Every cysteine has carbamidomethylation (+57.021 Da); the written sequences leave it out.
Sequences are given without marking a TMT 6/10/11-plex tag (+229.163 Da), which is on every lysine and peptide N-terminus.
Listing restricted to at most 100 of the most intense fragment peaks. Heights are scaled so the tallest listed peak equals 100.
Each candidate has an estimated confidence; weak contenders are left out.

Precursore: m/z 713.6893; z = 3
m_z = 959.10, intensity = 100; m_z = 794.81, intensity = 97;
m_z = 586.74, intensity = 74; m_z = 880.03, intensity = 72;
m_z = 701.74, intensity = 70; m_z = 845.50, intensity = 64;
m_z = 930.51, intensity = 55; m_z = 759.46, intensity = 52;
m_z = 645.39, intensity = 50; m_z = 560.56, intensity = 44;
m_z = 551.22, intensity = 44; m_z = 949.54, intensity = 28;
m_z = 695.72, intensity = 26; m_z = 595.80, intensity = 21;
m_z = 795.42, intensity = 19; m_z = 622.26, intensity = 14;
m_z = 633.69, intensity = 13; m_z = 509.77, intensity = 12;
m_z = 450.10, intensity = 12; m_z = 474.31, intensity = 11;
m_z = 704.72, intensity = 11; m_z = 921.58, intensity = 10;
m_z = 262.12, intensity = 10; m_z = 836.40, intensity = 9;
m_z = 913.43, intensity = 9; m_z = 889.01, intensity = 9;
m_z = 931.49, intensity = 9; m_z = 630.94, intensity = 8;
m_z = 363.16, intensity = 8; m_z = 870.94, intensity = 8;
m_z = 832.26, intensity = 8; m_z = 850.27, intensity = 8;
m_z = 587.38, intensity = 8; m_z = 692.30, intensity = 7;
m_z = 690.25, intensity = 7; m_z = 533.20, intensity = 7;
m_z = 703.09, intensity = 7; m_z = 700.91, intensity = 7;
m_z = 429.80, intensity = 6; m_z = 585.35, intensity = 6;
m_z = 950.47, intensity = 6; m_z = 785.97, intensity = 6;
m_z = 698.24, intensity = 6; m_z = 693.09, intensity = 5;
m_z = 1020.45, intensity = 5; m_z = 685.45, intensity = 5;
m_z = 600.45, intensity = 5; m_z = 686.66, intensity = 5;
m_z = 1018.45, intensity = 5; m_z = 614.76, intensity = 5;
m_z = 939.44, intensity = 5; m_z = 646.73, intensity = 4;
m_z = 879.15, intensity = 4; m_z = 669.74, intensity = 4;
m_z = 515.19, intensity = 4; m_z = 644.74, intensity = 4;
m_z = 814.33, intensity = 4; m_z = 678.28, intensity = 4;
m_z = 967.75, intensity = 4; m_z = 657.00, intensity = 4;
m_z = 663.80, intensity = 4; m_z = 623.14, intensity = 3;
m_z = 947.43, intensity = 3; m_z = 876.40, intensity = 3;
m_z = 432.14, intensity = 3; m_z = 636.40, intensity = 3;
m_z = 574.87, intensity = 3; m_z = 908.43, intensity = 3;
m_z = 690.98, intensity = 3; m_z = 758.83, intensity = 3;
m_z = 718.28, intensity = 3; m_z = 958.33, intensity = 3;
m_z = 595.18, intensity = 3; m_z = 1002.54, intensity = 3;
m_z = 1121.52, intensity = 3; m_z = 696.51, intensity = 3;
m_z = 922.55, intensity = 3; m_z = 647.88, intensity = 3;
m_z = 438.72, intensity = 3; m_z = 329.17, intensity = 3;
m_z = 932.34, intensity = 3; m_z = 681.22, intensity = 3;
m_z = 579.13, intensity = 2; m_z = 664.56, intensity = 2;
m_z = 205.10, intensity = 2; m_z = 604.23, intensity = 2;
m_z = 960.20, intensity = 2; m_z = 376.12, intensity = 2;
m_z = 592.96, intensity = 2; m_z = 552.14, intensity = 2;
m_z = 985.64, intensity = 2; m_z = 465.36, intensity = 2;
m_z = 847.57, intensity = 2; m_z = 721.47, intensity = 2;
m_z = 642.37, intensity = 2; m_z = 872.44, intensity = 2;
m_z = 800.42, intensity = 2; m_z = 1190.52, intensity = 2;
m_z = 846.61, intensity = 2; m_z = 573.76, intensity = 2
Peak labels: 205.10 = y1, 262.12 = y2, 363.16 = y3, 450.10 = y4, 551.22 = y5, 622.26 = y6, 949.54 = y9, 1020.45 = y10, 1121.52 = y11, 718.28 = b5, 876.40 = b7, 947.43 = b8, 474.31 = b8^2, 1018.45 = b9, 509.77 = b9^2, 560.56 = b10^2, 1190.52 = b11, 595.80 = b11^2, 645.39 = b12^2, 759.46 = b14^2, 794.81 = b15^2, 845.50 = b16^2, 889.01 = b17^2, 432.14 = y4-H2O, 533.20 = y5-H2O, 604.23 = y6-H2O, 586.74 = b11-H2O^2, 836.40 = b16-H2O^2, 880.03 = b17-H2O^2, 930.51 = b18-H2O^2, 959.10 = b19-H2O^2, 552.14 = y5 13C, 623.14 = y6 13C, 950.47 = y9 13C
Interpretation: CSGIASAAATAVEVATSTGW
Match confidence: high, 90%
Close rivals: none close
Modifications: only the fixed ones; Formula: C88[13C]4H148N23[15N]O32S; Theoretical neutral mass: 2138.0517 Da; Matched intensity: 68%; Bond coverage: 13 of 19; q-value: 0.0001; Protein match: Nicotinate-nucleotide pyrophosphorylase [carboxylating] (Qprt, Q5I0M2); Precursor neutral mass: 2138.046 Da; Cleavage: one end was not made by the enzyme; Stretches of unproven order: C1-A5, S6-A7, E13-V14

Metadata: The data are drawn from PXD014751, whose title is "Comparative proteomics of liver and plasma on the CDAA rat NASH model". This one is from Rattus norvegicus. Conditions of this sample: strain: Han Wistar (RjHan:WI); time: 12 weeks on diet; diet: CDAA and CSAA animals mixed in one TMT plex. Proteins were proteolysed with trypsin. Instrument: Orbitrap Fusion Lumos (fragmentation by CID). Low-resolution MS/MS; allow 0.5 m/z on fragment masses.